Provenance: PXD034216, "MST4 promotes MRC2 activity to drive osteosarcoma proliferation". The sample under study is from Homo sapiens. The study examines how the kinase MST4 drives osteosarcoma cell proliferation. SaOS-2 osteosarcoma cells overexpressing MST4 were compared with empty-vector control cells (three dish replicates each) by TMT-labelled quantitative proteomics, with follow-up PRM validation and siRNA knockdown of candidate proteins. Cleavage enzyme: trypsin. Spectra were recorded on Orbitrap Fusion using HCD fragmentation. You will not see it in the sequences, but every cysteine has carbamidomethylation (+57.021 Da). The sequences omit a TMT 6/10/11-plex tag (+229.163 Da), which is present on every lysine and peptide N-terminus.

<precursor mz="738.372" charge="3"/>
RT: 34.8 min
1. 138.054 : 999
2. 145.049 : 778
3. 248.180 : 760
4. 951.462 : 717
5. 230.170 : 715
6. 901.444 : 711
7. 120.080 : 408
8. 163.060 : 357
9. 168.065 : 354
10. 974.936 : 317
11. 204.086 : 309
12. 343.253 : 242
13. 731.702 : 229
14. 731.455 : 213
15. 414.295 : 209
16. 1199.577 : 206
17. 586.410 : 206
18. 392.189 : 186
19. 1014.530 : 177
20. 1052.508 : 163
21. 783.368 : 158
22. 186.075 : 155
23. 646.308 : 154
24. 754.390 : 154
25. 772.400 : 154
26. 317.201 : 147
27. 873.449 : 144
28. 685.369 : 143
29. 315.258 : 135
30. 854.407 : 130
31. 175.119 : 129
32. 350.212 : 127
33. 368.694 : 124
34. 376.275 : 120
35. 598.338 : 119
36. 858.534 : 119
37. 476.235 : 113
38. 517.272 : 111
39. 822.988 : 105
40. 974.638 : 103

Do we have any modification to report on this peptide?
No, none.

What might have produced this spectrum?
  SPPSSSEIFTPAHEENVR | 99%

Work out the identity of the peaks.
m/z 175.119: y1
m/z 517.272: y4
m/z 646.308: y5
m/z 783.368: y6
m/z 392.189: y6^2
m/z 854.407: y7
m/z 951.462: y8
m/z 476.235: y8^2
m/z 1052.508: y9
m/z 1199.577: y10
m/z 317.201: b1
m/z 598.338: b4
m/z 685.369: b5
m/z 772.400: b6
m/z 901.444: b7
m/z 1014.530: b8
m/z 754.390: b6-H2O
m/z 873.449: a7
m/z 120.080: imm(F)
m/z 230.170: whole tag

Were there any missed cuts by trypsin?
There are none.

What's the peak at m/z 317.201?
The ion at m/z 317.201 is b1, corresponding to the first residue (S), charge 1+.

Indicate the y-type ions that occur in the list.
y1, y4, y5, y6, y7, y8, y9 and y10.